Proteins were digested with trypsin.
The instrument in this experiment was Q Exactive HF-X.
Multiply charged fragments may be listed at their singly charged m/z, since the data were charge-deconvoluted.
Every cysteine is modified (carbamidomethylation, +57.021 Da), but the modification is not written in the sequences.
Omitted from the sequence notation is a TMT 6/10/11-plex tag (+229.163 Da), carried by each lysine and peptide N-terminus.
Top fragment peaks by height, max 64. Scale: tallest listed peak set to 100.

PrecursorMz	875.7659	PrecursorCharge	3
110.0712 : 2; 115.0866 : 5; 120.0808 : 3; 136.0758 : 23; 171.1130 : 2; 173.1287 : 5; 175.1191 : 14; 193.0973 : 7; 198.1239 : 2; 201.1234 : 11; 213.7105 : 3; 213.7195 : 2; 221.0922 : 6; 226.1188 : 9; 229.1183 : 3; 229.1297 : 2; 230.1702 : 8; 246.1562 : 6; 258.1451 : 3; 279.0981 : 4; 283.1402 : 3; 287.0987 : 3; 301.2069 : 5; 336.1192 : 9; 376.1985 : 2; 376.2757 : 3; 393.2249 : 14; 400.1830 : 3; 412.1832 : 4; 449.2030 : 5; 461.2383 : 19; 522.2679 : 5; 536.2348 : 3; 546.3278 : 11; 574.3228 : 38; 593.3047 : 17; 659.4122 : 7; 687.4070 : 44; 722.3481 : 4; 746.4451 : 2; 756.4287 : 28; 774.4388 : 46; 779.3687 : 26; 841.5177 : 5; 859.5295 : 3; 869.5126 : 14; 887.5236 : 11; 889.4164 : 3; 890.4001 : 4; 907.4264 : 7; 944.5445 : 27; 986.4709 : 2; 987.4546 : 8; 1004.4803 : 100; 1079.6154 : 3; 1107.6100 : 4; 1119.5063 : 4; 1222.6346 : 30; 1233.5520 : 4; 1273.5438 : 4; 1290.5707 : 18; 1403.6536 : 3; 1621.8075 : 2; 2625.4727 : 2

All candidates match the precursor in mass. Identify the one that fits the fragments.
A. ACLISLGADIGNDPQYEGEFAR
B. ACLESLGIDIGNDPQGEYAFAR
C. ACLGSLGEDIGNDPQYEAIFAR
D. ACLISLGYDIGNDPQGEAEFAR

D, ACLISLGYDIGNDPQGEAEFAR.

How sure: confident, 99%
Peak labels:
1004.4803 → y9
774.4388 → b5
687.4070 → b4
574.3228 → b3
1222.6346 → b9
756.4287 → b5-H2O
944.5445 → b7
779.3687 → y7
136.0758 → immonium Y
461.2383 → b2
1290.5707 → y12
593.3047 → y5
393.2249 → y3
869.5126 → b6-H2O
175.1191 → y1
887.5236 → b6
201.1234 → int(IS)
546.3278 → a3
226.1188 → int(PQ)
336.1192 → int(GYD)
230.1702 → tag ion
987.4546 → y9-NH3
659.4122 → a4
907.4264 → y8
193.0973 → int(GY-CO)
221.0922 → int(GY)
246.1562 → y2
173.1287 → int(IS-CO)
301.2069 → b1
522.2679 → y4
449.2030 → int(LGYD)
890.4001 → y8-NH3
279.0981 → int(YD)
412.1832 → int(PQGE)
1233.5520 → y11
1107.6100 → b8
1119.5063 → y10
722.3481 → y6
1273.5438 → y12-NH3
258.1451 → int(SLG)
283.1402 → int(PQG)
1079.6154 → a8
889.4164 → y8-H2O
287.0987 → int(GND)
400.1830 → int(DIGN)
120.0808 → immonium F
1403.6536 → y13
229.1183 → int(DI)
859.5295 → a6
986.4709 → y9-H2O
229.1297 → y2-NH3
198.1239 → int(PQ-CO)
171.1130 → int(LG)
376.1985 → y3-NH3
1621.8075 → b13
746.4451 → a5